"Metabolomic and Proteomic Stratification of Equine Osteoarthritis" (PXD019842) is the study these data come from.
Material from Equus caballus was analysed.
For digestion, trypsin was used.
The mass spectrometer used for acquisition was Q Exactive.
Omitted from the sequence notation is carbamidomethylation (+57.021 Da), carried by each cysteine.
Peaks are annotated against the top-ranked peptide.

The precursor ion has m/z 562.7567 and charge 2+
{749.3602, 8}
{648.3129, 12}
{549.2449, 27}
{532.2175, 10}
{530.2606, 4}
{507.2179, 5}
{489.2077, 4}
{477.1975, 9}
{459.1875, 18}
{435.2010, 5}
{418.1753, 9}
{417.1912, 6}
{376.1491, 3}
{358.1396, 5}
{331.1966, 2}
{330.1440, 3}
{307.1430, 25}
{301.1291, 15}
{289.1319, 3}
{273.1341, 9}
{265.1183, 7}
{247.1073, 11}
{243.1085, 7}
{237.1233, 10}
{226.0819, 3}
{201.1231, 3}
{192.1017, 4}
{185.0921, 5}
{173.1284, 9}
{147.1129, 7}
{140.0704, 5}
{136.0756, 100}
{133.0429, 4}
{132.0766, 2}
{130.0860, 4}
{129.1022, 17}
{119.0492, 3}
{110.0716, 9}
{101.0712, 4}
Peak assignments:
136.0756  imm(Y)
549.2449  y4
307.1430  y2
459.1875  b4-H2O
129.1022  y1-H2O
648.3129  y5
247.1073  int(TY-H2O)
237.1233  int(TY-CO)
532.2175  y4-NH3
477.1975  b4
418.1753  y3-NH3
173.1284  int(TV-CO)
749.3602  y6
243.1085  int(NQ)
147.1129  y1
265.1183  int(TY)
417.1912  y3-H2O
185.0921  a2
358.1396  b3-H2O
435.2010  y3
130.0860  y1-NH3
133.0429  imm(C(cam))
101.0712  imm(Q)
376.1491  b3
289.1319  y2-H2O
201.1231  int(TV)
Top hit: (pyro)-QTYTVNQCK (prob. 0.99)
Formula: C47H73N13O17S
Theoretical neutral mass: 1123.4968 Da
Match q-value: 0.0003
Observed mass: 1123.499 Da
Stretches of unproven order: Q1-Y3